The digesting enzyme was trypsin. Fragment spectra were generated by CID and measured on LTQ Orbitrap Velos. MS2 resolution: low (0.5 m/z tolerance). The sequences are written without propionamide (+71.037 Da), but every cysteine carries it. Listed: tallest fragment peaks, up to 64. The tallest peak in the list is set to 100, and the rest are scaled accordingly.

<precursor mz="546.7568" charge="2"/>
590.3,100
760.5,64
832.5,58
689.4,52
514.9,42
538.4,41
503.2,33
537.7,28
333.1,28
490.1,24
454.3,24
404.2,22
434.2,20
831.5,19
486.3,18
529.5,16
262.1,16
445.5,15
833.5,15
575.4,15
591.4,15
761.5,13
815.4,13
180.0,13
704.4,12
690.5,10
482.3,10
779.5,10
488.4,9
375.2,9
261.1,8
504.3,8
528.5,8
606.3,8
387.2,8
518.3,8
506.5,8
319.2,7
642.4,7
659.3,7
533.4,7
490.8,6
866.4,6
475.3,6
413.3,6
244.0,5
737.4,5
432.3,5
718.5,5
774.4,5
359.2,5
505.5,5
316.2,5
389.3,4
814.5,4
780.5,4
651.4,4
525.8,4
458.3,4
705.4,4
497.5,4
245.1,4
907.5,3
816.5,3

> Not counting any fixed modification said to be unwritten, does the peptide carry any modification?
Yep: oxidation on M1.

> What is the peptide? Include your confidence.
M(ox)NAAVGVDGSR (confidence 0.99)

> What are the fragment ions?
y6: 590.3
y8: 760.5
y7: 689.4
b5: 503.2
precursor-18^2: 537.7
b3: 333.1
b4: 404.2
y4: 434.2
y9: 831.5
b5-17: 486.3
b2 or y2: 262.1
y6 isotope: 591.4
y8 isotope: 761.5
y7 isotope: 690.5
b5 isotope: 504.3
b4-17: 387.2
y3: 319.2
b7-17: 642.4
b7: 659.3
y5: 533.4
a5: 475.3
b8: 774.4
b3-17: 316.2